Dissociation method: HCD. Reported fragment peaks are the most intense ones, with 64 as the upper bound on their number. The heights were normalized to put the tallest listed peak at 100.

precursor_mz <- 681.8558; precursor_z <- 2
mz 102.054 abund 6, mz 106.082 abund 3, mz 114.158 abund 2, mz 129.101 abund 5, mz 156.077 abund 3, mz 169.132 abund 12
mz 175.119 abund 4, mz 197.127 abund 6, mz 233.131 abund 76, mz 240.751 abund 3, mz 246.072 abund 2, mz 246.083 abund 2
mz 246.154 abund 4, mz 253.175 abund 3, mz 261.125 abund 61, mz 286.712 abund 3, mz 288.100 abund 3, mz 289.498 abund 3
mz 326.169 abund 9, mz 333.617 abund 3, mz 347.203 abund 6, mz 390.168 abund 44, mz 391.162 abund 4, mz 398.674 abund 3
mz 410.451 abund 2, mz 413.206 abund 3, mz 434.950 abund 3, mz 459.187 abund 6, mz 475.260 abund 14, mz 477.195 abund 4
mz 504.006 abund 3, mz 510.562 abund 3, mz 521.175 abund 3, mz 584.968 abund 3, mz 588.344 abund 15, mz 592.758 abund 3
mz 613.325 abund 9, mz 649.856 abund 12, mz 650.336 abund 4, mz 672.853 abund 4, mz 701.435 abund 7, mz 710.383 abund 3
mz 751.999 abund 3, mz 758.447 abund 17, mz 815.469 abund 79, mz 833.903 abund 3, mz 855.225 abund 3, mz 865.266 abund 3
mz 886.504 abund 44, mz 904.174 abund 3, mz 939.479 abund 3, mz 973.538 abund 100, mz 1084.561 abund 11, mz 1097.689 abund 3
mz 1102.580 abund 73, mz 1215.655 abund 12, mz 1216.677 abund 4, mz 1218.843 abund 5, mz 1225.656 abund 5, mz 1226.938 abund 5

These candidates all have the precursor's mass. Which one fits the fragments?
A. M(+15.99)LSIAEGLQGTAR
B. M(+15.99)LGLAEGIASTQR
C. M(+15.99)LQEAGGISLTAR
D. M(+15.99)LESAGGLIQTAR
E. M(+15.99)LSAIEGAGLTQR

Candidate D, M(+15.99)LESAGGLIQTAR. Matched ions (b and y): 6 for A, 4 for B, 6 for C, 15 for D and 4 for E.

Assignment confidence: 0.99
Identified fragments:
175.119: y1
246.154: y2
347.203: y3
475.260: y4
588.344: y5
701.435: y6
758.447: y7
815.469: y8
886.504: y9
973.538: y10
1102.580: y11
1215.655: y12
261.125: b2
390.168: b3
477.195: b4
1084.561: y11-H2O
197.127: b2-CH4SO
326.169: b3-CH4SO
459.187: b4-H2O
233.131: a2
649.856: prec-CH4SO²⁺
672.853: prec-H2O²⁺
102.054: Imm-E